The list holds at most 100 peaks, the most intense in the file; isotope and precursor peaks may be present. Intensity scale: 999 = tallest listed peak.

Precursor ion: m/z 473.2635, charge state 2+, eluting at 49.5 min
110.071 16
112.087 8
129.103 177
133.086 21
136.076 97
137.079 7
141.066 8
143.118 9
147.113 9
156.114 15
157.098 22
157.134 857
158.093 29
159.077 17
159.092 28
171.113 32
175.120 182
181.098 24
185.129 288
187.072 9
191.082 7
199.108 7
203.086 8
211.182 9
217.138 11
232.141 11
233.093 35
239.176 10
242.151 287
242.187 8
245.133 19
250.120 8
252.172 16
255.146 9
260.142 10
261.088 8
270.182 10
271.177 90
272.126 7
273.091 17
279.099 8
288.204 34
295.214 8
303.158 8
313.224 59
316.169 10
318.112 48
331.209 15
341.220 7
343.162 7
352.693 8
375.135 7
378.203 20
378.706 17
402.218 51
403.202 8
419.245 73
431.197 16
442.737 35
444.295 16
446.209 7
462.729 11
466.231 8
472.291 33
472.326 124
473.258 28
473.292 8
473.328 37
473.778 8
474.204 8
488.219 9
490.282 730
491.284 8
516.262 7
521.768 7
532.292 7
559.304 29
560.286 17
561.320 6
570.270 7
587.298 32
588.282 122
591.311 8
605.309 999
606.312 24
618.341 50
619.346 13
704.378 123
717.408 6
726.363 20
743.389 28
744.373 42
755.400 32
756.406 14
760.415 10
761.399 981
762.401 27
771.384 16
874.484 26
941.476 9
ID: ALGVN[Deamidated]AMLR (99%)
Chemical formula: C40H72N12O12S
Theoretical neutral mass: 944.5113 Da
Precursor error: +1.2 ppm
Bond coverage: 8 of 8
Organism: Homo sapiens
Precursor neutral mass: 944.512 Da
Order taken from the database: none
Annotation: 112.087 (imm. R-NH3), 129.103 (int GV-CO), 143.118 (int LG-CO), 157.098 (int GV), 157.134 (a2), 158.093 (y1-NH3), 159.077 (int N[Deamidated]A-CO), 171.113 (int LG), 175.120 (y1), 185.129 (b2), 187.072 (int N[Deamidated]A), 203.086 (int AM), 217.138 (int ML-CO), 242.151 (b3), 245.133 (int ML), 270.182 (int LGV), 271.177 (y2-NH3), 272.126 (int GVN[Deamidated]), 288.204 (y2), 303.158 (y5++), 313.224 (a4), 316.169 (int AML), 318.112 (int N[Deamidated]AM), 341.220 (b4), 343.162 (int GVN[Deamidated]A), 352.693 (y6++), 402.218 (y3-NH3), 419.245 (y3), 431.197 (int N[Deamidated]AML), 490.282 (y4), 491.284 (y4 isotope), 588.282 (y5-NH3), 605.309 (y5), 606.312 (y5 isotope), 704.378 (y6), 744.373 (y7-NH3), 761.399 (y7), 762.401 (y7 isotope), 874.484 (y8)

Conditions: Source organism: Homo sapiens. Experimental condition: clinical group: histologically normal; time: adult; material: retina; extract: SDS-PAGE gel protein fractionation; method: gel fractionation, LTQ Orbitrap Elite; fraction: 22. enzyme=trypsin. Precursors were fragmented using HCD.